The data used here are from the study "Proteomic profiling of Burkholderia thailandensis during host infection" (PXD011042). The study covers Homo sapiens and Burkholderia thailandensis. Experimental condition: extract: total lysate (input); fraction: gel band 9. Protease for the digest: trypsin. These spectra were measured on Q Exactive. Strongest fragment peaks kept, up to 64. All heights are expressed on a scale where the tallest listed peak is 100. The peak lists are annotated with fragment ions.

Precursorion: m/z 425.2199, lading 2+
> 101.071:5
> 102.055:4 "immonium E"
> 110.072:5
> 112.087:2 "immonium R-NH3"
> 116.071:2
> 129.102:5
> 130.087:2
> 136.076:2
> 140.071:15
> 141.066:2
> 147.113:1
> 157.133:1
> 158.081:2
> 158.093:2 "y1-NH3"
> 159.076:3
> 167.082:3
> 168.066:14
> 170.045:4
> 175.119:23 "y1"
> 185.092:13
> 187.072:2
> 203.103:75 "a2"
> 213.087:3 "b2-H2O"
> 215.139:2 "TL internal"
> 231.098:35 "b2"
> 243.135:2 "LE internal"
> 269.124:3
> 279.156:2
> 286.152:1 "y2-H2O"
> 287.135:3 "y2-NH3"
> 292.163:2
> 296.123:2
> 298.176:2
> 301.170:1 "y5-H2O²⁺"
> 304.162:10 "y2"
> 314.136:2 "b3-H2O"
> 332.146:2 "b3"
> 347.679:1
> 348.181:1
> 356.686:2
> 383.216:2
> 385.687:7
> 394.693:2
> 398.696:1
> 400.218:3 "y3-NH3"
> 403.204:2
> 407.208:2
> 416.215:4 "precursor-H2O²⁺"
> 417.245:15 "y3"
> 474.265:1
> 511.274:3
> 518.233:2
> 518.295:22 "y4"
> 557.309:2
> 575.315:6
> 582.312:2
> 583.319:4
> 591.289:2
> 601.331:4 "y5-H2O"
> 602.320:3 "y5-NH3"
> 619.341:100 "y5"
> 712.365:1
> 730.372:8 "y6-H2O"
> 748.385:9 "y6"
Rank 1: TETTLER, confident, 99%
Modifications: none | Chemical formula: C34H60N10O15 | Calculated mass: 848.4240 Da | Error: +1.5 ppm | Intensity explained: 71% | Backbone bonds with an ion: 6 of 6 | Protein's organism: Burkholderia thailandensis | Neutral mass: 848.425 Da